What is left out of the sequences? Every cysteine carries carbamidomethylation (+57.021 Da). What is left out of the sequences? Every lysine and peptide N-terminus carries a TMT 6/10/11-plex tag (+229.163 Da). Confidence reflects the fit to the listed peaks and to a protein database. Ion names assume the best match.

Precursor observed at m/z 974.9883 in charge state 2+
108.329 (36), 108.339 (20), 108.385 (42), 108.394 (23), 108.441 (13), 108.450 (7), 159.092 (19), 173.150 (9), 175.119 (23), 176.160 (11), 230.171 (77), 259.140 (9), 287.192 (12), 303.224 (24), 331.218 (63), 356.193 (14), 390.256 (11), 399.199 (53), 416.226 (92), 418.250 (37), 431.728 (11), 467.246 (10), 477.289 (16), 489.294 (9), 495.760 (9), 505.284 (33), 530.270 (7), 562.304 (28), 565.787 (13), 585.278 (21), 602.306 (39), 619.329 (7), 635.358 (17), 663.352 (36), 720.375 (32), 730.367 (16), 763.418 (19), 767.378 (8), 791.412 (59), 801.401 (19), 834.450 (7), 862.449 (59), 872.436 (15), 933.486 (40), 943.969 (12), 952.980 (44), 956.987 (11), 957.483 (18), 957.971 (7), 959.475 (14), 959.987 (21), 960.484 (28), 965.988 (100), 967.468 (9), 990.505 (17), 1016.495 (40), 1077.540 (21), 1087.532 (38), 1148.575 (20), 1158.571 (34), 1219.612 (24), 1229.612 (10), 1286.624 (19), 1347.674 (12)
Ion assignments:
m/z 159.09: imm. W
m/z 175.12: y1
m/z 230.17: cleaved tag
m/z 303.22: a1
m/z 331.22: b1
m/z 390.26: a2
m/z 399.20: y4-NH3
m/z 416.23: y4
m/z 418.25: b2
m/z 477.29: a3
m/z 505.28: b3
m/z 562.30: b4
m/z 585.28: y5-NH3
m/z 602.31: y5
m/z 635.36: a5
m/z 663.35: b5
m/z 720.38: b6
m/z 730.37: y6
m/z 763.42: a7
m/z 791.41: b7
m/z 801.40: y7
m/z 834.45: a8
m/z 862.45: b8
m/z 872.44: y8
m/z 933.49: b9
m/z 959.48: y9
m/z 965.99: precursor-H2O^2
m/z 990.51: b10
m/z 1016.50: y10
m/z 1077.54: b11
m/z 1087.53: y11
m/z 1148.58: b12
m/z 1158.57: y12
m/z 1219.61: b13
m/z 1229.61: y13
m/z 1286.62: y14
m/z 1347.67: b14
ID: TSSGTGAAAGSAAQWPSGR (confident)
Mods: only the fixed ones
Calculated mass: 1947.9602 Da
Precursor error: +1.0 ppm
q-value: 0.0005
Protein match: Fibrocystin-L (CHLRE_07g340450v5, A0A2K3DKH4)
Precursor neutral mass: 1947.962 Da
Residues whose order the peaks leave open: P16-G18

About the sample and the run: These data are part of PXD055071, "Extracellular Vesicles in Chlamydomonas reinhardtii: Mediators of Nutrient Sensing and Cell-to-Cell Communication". The sample material stems from Chlamydomonas reinhardtii. Recorded for this sample: material: extracellular vesicles from culture medium. Peptides were produced with trypsin as the protease. Spectra were recorded on Orbitrap Fusion using HCD fragmentation.